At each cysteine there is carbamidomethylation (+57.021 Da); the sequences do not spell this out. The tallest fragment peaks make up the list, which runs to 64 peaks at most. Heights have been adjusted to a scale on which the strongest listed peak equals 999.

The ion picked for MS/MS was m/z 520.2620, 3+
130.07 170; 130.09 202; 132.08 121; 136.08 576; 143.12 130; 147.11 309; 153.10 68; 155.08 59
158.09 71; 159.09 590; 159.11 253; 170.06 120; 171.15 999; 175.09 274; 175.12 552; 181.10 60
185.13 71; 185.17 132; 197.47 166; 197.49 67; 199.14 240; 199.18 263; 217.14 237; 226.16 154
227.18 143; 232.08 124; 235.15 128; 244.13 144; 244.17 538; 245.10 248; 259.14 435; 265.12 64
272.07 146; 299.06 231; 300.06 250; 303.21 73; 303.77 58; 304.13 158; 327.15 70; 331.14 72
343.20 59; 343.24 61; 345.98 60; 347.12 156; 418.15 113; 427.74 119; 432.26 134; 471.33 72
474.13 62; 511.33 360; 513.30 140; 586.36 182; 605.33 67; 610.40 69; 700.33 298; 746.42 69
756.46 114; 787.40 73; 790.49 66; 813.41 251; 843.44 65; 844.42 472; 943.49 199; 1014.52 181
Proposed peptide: VVWCAVGPEEERK
Probability correct: 0.99
Formula: C68H107N19O21S | Explained intensity: 30% | Bonds covered: 8 of 12 | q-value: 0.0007 | Source protein: Lactotransferrin (LTF, O77811) | Precursor neutral mass: 1557.764 Da | Residues whose order the peaks leave open: W3-C4, P8-E10
Peaks accounted for:
171.15  a2
159.09  Imm-W
844.42  y7
147.11  y1
199.14  b2
130.09  y1-NH3
943.49  y8
1014.52  y9
432.26  y3
418.15  internal-WCA
303.21  y2
787.40  y6
331.14  internal-CAV

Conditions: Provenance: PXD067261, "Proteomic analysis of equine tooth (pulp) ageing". The sample was taken from Equus caballus. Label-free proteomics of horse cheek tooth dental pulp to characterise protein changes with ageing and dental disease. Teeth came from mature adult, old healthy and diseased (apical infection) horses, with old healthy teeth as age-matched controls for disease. The proteins had been digested by trypsin. These spectra were measured on Q Exactive HF.